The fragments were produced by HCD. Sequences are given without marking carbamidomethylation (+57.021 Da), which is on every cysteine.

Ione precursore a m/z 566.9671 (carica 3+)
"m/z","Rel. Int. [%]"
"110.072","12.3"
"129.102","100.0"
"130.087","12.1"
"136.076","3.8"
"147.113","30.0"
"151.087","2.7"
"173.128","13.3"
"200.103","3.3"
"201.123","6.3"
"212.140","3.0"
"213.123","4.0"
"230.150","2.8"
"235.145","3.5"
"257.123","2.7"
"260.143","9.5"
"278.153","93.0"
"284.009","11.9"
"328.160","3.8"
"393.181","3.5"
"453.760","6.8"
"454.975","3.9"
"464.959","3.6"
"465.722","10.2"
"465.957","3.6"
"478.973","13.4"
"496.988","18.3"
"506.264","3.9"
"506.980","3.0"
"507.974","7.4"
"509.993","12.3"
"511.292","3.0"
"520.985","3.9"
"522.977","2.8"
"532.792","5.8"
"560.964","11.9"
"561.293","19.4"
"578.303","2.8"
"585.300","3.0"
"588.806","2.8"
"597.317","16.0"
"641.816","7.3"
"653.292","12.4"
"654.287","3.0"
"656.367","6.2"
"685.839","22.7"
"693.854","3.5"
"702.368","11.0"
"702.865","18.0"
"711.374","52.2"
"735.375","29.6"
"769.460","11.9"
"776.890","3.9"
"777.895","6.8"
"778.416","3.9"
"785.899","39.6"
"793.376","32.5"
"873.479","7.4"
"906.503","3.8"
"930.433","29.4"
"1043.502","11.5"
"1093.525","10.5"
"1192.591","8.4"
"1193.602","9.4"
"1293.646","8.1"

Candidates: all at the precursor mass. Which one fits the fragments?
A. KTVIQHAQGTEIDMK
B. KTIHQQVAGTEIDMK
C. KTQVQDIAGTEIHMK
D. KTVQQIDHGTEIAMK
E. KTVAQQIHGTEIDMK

It's E: KTVAQQIHGTEIDMK. Matching the b and y ions to the spectrum gives 15 for A, 14 for B, 7 for C, 8 for D and 19 for E.

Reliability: near certain, 99%
Fragment matches: 110.072: immonium H; 129.102: y1-H2O; 130.087: y1-NH3; 147.113: y1; 173.128: int(TV-CO); 200.103: int(AQ); 201.123: int(TV); 212.140: b2-H2O; 213.123: b2-NH3; 230.150: b2; 257.123: int(QQ); 260.143: y2-H2O; 278.153: y2; 328.160: int(AQQ); 393.181: y3; 453.760: b8++; 465.722: y8++; 506.264: y4; 511.292: b5-NH3; 532.792: b10++; 560.964: precursor-H2O+++; 561.293: precursor-NH3+++; 588.806: b11-NH3++; 597.317: b11++; 641.816: y11-NH3++; 656.367: b6; 685.839: y12++; 702.368: b13-H2O++; 702.865: b13-NH3++; 711.374: b13++; 735.375: y13++; 769.460: b7; 776.890: b14++; 785.899: y14++; 793.376: y7; 906.503: b8; 930.433: y8